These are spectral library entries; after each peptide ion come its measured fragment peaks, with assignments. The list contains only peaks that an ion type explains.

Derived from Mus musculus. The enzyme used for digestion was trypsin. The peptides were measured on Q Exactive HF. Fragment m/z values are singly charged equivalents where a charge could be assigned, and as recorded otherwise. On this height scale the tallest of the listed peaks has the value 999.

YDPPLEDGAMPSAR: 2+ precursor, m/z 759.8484
1240.598=999 "y12"
1143.545=66 "y11"
1046.489=17 "y10"
804.364=24 "y8"
689.343=27 "y7"
552.267=15 "internal PPLED"
430.239=19 "y4"
175.118=15 "y1"
Reliability: 99%

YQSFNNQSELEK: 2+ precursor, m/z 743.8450
1195.560=999 "y10"
1108.520=42 "y9"
961.459=100 "y8"
847.416=50 "y7"
653.305=50 "y11-H2O²⁺"
605.312=130 "y5"
500.273=40 "y4-H2O"
379.163=45 "b3"
361.153=41 "b3-H2O"
292.129=289 "b2"
275.103=174 "b2-NH3"
147.113=133 "y1"
Reliability: 98%

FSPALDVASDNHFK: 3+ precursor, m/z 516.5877
1313.650=999 "y12"
1145.559=180 "y10"
1032.475=406 "y9"
917.447=183 "y8"
818.379=696 "y7"
747.342=497 "y6"
545.284=307 "y4"
496.276=267 "internal PALDV"
397.208=713 "internal PALD"
300.155=131 "internal ALD"
294.181=148 "y2"
282.181=183 "internal PAL"
235.108=257 "b2"
207.113=718 "a2"
147.113=153 "y1"
Reliability: 99%

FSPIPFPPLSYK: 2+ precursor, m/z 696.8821
1158.654=36 "y10"
948.518=999 "y8"
851.466=50 "y7"
704.396=819 "y6"
686.385=40 "y6-H2O"
607.344=39 "y5"
445.243=33 "b4"
417.249=55 "a4"
395.228=21 "internal SPIP"
332.160=36 "b3"
314.149=155 "b3-H2O"
308.196=42 "internal PIP"
298.176=20 "internal SPI"
245.128=109 "internal PF"
217.133=130 "internal PF-CO"
211.144=107 "internal PI"
207.112=67 "a2"
183.149=346 "internal PI-CO"
147.113=20 "y1"
Reliability: 99%